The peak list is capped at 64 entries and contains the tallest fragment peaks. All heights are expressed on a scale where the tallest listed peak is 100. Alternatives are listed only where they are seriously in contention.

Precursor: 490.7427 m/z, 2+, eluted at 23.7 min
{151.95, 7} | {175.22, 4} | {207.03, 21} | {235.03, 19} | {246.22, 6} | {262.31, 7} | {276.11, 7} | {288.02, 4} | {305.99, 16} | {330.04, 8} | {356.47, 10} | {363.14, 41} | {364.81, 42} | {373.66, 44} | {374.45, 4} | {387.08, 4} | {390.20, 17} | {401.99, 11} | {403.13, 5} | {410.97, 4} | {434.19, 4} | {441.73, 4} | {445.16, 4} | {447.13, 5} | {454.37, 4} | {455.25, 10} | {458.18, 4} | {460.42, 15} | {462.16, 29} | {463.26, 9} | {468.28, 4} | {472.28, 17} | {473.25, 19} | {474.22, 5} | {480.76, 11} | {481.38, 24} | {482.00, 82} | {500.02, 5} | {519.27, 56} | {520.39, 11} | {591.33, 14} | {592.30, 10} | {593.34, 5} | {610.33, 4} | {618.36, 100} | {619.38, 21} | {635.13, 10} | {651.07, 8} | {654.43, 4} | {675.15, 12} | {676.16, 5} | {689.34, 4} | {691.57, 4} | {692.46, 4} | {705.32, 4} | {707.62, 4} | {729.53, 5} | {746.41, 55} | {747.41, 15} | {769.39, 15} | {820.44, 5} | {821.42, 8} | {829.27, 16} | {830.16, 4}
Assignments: y1+ +R at 175.22, y2+ +T at 276.11, y3+ +N at 390.20, y4+ +E at 519.27, y5+ +V at 618.36, y6+ +Q at 746.41, y6++ at 373.66, y7++ +Y at 455.25, b2+ +AY at 235.03, b3+ +Q at 363.14, b4+ +V at 462.16, b5+ +E at 591.33, b6+ +N at 705.32, y6-H2O++ at 364.81, b4-NH3+ at 445.16, a2+ at 207.03, p-H2O++ at 482.00, b4+ iso1 at 463.26, y4+ iso1 at 520.39, y5+ iso1 at 619.38, y6+ iso1 at 747.41
Match: AYQVENTR
Conf.: secure
PTMs: none
Error: -1.5 ppm
Intensity explained: 64%
Backbone bonds with an ion: 7 of 7
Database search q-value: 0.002
Organism: Thermaerobacillus caldiproteolyticus
Observed mass: 979.471 Da

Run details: The biological source of the sample is Thermaerobacillus caldiproteolyticus. Recorded for this sample: strain: 1A02591; material: culture supernatant (secretome); medium: casein medium (0.3% casein, 0.2% yeast extract, artificial seawater, pH 7.5); time: 12 h growth at 55°C; extract: TCA/acetone precipitated proteins, trypsin digest; genome: JAEILW000000000. Proteins were cut into peptides with trypsin. Instrument: LTQ Orbitrap Elite, CID. Fragment tolerance: 0.5 m/z.